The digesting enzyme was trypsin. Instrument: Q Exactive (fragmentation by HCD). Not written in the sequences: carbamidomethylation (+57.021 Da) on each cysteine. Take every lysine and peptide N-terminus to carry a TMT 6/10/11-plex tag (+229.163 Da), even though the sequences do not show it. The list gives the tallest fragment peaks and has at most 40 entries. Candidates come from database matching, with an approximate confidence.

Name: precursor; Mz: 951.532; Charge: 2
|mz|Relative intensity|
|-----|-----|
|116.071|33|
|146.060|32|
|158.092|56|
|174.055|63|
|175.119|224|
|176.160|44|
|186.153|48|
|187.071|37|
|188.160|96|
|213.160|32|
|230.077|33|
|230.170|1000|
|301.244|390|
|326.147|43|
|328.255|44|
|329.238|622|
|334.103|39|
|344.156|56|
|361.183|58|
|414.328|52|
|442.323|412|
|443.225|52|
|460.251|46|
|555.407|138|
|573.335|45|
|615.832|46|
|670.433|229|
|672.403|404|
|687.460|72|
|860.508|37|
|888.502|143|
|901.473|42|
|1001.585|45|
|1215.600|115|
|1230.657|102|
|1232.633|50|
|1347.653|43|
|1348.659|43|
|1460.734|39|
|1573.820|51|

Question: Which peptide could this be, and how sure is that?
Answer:
1. VLIDW(diox)INDVLVGER - 90%

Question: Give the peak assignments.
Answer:
m/z 230.17: cleaved tag
m/z 329.24: b1
m/z 442.32: b2
m/z 672.40: y6
m/z 301.24: a1
m/z 670.43: b4
m/z 175.12: y1
m/z 888.50: b5
m/z 555.41: b3
m/z 1215.60: y10-17
m/z 1230.66: b8
m/z 361.18: y3
m/z 158.09: y1-17
m/z 344.16: y3-17
m/z 443.23: y4-17
m/z 414.33: a2
m/z 1573.82: y13
m/z 1232.63: y10
m/z 460.25: y4
m/z 573.34: y5
m/z 1001.59: b6
m/z 1348.66: y11 iso1
m/z 1347.65: y11
m/z 901.47: y8
m/z 1460.73: y12
m/z 334.10: internal DW(diox)
m/z 187.07: internal GE
m/z 860.51: a5
m/z 230.08: internal ND
m/z 213.16: internal VL